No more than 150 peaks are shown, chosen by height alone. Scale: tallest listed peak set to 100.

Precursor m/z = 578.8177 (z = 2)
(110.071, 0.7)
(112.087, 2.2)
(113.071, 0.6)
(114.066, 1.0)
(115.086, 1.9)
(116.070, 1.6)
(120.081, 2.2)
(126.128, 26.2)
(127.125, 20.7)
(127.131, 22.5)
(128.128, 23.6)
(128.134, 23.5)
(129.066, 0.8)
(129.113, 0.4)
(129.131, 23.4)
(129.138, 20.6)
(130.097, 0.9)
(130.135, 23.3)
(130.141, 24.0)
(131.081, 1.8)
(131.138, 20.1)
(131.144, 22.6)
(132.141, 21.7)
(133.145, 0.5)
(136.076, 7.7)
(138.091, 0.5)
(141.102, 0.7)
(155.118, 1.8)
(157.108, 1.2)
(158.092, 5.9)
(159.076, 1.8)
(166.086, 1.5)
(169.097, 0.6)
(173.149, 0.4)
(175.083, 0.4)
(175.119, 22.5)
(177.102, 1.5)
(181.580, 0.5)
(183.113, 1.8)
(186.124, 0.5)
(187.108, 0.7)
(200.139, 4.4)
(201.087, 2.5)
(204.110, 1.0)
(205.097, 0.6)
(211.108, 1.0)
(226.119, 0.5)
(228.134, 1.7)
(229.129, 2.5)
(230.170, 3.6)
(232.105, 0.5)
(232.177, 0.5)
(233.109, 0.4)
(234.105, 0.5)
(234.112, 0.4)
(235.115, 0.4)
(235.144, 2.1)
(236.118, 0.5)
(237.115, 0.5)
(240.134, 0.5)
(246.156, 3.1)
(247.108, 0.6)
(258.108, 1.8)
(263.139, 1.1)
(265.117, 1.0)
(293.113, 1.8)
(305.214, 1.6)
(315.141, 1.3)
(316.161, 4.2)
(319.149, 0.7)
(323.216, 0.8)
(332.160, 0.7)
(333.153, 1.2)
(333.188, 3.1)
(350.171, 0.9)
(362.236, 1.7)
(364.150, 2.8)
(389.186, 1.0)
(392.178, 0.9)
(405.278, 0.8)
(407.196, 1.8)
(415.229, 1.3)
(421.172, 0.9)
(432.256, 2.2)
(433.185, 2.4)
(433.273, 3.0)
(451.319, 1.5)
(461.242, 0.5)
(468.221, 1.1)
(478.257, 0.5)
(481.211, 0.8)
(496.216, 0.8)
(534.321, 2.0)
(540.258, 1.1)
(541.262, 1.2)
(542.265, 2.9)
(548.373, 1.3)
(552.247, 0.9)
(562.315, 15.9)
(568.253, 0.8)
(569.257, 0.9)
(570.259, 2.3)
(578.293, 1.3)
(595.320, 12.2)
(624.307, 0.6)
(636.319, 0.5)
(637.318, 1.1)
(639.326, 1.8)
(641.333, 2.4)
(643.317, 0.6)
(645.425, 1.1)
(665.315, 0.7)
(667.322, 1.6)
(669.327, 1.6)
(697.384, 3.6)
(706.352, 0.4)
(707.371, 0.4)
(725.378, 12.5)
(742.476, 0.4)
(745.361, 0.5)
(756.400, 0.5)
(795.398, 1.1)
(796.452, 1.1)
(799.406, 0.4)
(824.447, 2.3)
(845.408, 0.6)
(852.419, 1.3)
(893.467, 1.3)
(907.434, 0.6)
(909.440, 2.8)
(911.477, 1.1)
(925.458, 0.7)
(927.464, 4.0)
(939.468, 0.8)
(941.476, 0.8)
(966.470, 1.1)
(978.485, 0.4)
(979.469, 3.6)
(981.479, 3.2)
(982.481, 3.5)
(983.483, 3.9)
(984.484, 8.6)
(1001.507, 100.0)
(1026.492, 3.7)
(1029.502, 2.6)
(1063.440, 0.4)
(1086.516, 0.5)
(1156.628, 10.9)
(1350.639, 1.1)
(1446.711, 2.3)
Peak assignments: 175.119 is y1+ +R; 246.156 is y2+ +A; 333.188 is y3+ +S; 432.256 is y4+ +V; 595.320 is y5+ +Y; 795.398 is y7+ +AE; 362.236 is b1+ +[+304.2071]-G; 433.273 is b2+ +A; 562.315 is b3+ +E; 725.378 is b4+ +Y; 824.447 is b5+ +V; 911.477 is b6+ +S; 157.108 is y1-H2O+; 158.092 is y1-NH3+; 229.129 is y2-NH3+; 316.161 is y3-NH3+; 415.229 is y4-NH3+; 706.352 is y6-H2O+; 707.371 is b4-H2O+; 893.467 is b6-H2O+; 405.278 is a2+; 534.321 is a3+; 697.384 is a4+; 796.452 is a5+; 1156.628 is precursor+; 332.160 is int(YVS-H2O); 350.171 is int(YVS); 364.150 is int(AEY); 112.087 is imm R-NH3; 129.113 is imm R; 136.076 is imm Y; 305.214 is tag ion; 126.128 is reporter ion; 127.125 is reporter ion; 127.131 is reporter ion; 128.128 is reporter ion; 128.134 is reporter ion; 129.131 is reporter ion; 129.138 is reporter ion; 130.135 is reporter ion; 130.141 is reporter ion; 131.138 is reporter ion; 131.144 is reporter ion; 132.141 is reporter ion; 133.145 is reporter ion
Leading candidate: [+304.2071]-GAEYVSAR
How sure: 99%
PTMs: a TMTpro tag on the N-terminus
Formula: C44[13C]7H82N12[15N]2O16
Calculated mass: 1155.6209 Da
Mass error: -0.0 ppm
Matched intensity: 63%
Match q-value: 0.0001
From protein: Splicing factor 3B subunit 1 (Sf3b1, Q99NB9)
Position in protein: 1046-1053
Protein's organism: Mus musculus
Measured neutral mass: 1155.621 Da
Residues the ladder does not order: none

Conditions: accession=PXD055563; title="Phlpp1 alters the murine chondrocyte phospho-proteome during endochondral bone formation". The sample material stems from Mus musculus. Sample details: material: chondrocytes; extract: total protein (unenriched); fraction: 07. Digested with trypsin. The peptides were measured on Orbitrap Fusion Lumos.